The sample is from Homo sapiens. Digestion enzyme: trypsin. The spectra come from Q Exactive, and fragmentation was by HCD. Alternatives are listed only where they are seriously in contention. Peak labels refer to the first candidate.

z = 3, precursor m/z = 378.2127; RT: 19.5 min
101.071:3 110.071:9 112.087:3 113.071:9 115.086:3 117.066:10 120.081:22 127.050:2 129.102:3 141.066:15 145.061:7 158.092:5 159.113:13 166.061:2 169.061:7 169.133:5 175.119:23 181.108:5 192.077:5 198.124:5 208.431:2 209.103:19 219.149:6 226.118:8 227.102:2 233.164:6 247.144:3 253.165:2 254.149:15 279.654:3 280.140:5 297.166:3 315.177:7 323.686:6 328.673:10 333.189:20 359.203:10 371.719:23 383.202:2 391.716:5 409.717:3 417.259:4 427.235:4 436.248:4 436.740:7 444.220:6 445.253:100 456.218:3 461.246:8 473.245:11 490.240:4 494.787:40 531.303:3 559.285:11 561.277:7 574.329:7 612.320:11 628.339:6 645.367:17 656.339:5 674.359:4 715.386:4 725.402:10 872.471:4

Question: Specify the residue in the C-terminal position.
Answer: Residue: arginine (R).

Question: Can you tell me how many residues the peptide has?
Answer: Residues: 10.

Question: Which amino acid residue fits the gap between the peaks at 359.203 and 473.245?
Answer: The gap equals 114.042 and corresponds to asparagine (N), which has a residue mass of 114.043.

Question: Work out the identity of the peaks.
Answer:
- y1 +R, 175.119
- y3 +PS, 359.203
- y4 +N, 473.245
- y5(2+) +R, 315.177
- y6(2+) +L, 371.719
- y7(2+) +F, 445.253
- y8(2+) +V, 494.787
- b2 +GS, 145.061
- y1-17, 158.092
- y4-17, 456.218
- y5-17, 612.320
- y6-17, 725.402
- y7-17, 872.471
- y7-17(2+), 436.740
- b2-18, 127.050
- b3-18, 226.118
- b8-18(2+), 427.235
- a2, 117.066
- int VF-28, 219.149
- int VF, 247.144
- int FLR, 417.259
- int FLRN, 531.303
- imm R-17, 112.087
- imm F, 120.081

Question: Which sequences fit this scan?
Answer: GSVFLRNPSR
Confidence: very high, 99%

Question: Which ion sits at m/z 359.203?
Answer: m/z 359.203 is due to y3, that is, the last 3 residues (PSR), charge 1+.

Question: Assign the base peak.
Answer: The peak at m/z 445.253 comes from y7(2+), that is, the last 7 residues (FLRNPSR), charge 2+.

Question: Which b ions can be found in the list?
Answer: b2.